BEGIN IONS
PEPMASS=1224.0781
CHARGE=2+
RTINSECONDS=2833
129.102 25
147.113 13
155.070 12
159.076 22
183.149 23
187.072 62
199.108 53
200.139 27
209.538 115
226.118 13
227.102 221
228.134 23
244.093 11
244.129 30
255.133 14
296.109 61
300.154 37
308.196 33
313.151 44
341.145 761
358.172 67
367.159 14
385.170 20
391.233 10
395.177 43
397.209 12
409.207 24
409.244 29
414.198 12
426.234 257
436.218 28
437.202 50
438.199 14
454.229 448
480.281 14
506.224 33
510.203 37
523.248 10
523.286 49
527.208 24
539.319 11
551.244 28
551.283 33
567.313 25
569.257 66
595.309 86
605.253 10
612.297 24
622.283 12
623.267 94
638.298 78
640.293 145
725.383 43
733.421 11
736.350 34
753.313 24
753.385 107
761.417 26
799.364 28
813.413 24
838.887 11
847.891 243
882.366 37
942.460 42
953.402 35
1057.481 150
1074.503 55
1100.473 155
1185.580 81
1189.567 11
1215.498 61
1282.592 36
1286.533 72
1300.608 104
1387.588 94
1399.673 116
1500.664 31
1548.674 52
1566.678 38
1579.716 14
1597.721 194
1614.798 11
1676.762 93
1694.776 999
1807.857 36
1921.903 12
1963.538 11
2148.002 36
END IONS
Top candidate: DAIPENLPPLTADFAEDKDVC[+45.9877]K (99%)
Modified residues: methylthio (MMTS) blocking on C21
Protein match: Albumin (ALB, P02769)
Protein positions: 319-340
Organism: Bos taurus
Precursor neutral mass: 2446.142 Da
Assignments: [(1694.78, "y15"), (341.15, "int(PEN)"), (454.23, "int(IPEN)"), (847.89, "y15++"), (227.10, "int(PE)"), (1597.72, "y14"), (1100.47, "y9"), (640.29, "b6"), (623.27, "b6-NH3"), (1387.59, "y12"), (1676.76, "y15-H2O"), (595.31, "int(PPLTAD)"), (638.30, "y5"), (1286.53, "y11"), (187.07, "b2"), (296.11, "y2"), (1215.50, "y10"), (1074.50, "y19++"), (199.11, "int(PE-CO)"), (395.18, "y3"), (882.37, "y7"), (510.20, "y4"), (300.15, "b3"), (2148.00, "y19"), (1807.86, "y16"), (953.40, "y8"), (736.35, "b7-NH3"), (308.20, "int(LPP)"), (551.28, "int(PENLP)"), (1500.66, "y13"), (244.13, "int(DK)"), (409.24, "int(PPLT)"), (799.36, "y14++"), (200.14, "int(NL-CO)"), (129.10, "y1-H2O"), (612.30, "a6"), (228.13, "int(NL)"), (159.08, "a2"), (1579.72, "y14-H2O"), (480.28, "int(PPLTA)"), (147.11, "y1"), (622.28, "b6-H2O"), (397.21, "b4"), (1921.90, "y17"), (244.09, "int(EN)"), (838.89, "y15-H2O++")]

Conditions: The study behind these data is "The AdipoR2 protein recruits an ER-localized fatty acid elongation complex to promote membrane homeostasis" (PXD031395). The study covers Caenorhabditis elegans and Homo sapiens. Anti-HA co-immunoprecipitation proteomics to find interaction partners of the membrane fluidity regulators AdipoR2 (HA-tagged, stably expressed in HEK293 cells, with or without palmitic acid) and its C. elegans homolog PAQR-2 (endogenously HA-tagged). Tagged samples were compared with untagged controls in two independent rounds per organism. Sample conditions: strain: HEK293; material: cells; genotype: HA::AdipoR2 stable expression; extract: anti-HA immunoprecipitate; method: Q Exactive HF, HCD. Protease for the digest: trypsin. Fragmentation mode: HCD.